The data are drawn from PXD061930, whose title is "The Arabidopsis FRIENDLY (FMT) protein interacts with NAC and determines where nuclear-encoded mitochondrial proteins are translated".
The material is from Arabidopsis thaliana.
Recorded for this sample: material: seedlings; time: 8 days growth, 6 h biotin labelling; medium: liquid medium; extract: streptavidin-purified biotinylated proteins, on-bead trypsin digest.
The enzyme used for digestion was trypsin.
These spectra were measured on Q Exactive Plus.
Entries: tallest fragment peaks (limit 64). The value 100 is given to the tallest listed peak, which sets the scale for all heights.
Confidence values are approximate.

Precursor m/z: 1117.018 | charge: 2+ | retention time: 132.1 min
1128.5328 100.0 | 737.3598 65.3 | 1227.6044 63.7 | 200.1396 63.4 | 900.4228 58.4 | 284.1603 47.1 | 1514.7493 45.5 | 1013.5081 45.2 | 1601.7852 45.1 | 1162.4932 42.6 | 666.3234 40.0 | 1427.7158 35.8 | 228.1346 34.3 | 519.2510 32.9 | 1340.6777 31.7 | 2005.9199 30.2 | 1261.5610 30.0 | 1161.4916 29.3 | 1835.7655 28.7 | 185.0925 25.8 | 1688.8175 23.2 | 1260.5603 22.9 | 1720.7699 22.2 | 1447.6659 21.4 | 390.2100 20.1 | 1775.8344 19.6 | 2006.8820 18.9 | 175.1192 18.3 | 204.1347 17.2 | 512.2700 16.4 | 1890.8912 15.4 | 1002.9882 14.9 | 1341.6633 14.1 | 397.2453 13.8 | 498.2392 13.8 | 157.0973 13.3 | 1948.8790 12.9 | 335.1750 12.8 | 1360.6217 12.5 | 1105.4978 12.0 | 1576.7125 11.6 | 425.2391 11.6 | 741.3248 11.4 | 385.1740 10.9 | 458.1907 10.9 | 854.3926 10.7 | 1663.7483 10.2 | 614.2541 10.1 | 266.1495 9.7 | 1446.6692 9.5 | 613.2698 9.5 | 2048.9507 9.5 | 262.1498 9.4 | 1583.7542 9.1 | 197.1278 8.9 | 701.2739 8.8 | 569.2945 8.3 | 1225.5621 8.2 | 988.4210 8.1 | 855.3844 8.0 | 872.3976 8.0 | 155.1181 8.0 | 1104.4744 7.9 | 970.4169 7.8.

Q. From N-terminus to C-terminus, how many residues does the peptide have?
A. The peptide has 20 residues.

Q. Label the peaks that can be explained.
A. 175.1192 is y1; 262.1498 is y2; 390.2100 is y3; 519.2510 is y4; 666.3234 is y5; 737.3598 is y6; 900.4228 is y7; 1013.5081 is y8; 1128.5328 is y9; 1227.6044 is y10; 1340.6777 is y11; 1427.7158 is y12; 1514.7493 is y13; 1601.7852 is y14; 1688.8175 is y15; 1775.8344 is y16; 1890.8912 is y17; 2005.9199 is y18; 228.1346 is b2; 458.1907 is b4; 1105.4978 is b11; 701.2739 is b7-H2O; 988.4210 is b10-H2O; 200.1396 is a2

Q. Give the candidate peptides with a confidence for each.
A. NIDDSSSSSLVDLYAFEQSR [almost certain]

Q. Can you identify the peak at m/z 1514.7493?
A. m/z 1514.7493 is due to y13, that is, the last 13 residues (SSLVDLYAFEQSR), charge 1+.

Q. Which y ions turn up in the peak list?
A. y1, y2, y3, y4, y5, y6, y7, y8, y9, y10, y11, y12, y13, y14, y15, y16, y17 and y18.

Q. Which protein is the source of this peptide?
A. Protein kinase domain-containing protein (AN1_LOCUS6378, A0A654EQ67), residues 145 to 164 (other genes whose proteins hold it: 4).